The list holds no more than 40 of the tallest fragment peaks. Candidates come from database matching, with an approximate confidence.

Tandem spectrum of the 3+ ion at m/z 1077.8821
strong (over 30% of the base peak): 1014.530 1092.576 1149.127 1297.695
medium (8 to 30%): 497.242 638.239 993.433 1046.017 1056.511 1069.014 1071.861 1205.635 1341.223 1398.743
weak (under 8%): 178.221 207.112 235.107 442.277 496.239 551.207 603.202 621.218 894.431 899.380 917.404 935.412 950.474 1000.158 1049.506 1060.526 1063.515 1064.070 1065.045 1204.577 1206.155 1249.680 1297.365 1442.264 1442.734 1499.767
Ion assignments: 1014.530 (y18^2+), 1064.070 (y19^2+), 1092.576 (y20^2+), 1149.127 (y21^2+), 1205.635 (y22^2+), 1297.695 (y24^2+), 1341.223 (y25^2+), 1398.743 (y26^2+), 1442.264 (y27^2+), 235.107 (b2), 551.207 (b5), 638.239 (b6), 935.412 (b9), 1204.577 (b12), 621.218 (b6-NH3), 917.404 (b9-H2O), 207.112 (a2), 1071.861 (p-H2O^3+)
Peptide: SFNSDSPSIIGVPSETQTSPVERYPGRPVK (good)
Monoisotopic mass: 3230.6208 Da
Explained intensity: 71%
Bonds covered: 10 of 29
Measured neutral mass: 3230.624 Da
Residues whose order the peaks leave open: S1-F2, P7-S8, P13-K30

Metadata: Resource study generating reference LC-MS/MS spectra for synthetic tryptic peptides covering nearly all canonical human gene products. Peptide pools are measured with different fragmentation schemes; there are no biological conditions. Sample conditions: run type: standard. Fragmentation | HCD. Origin: chemical peptide synthesis.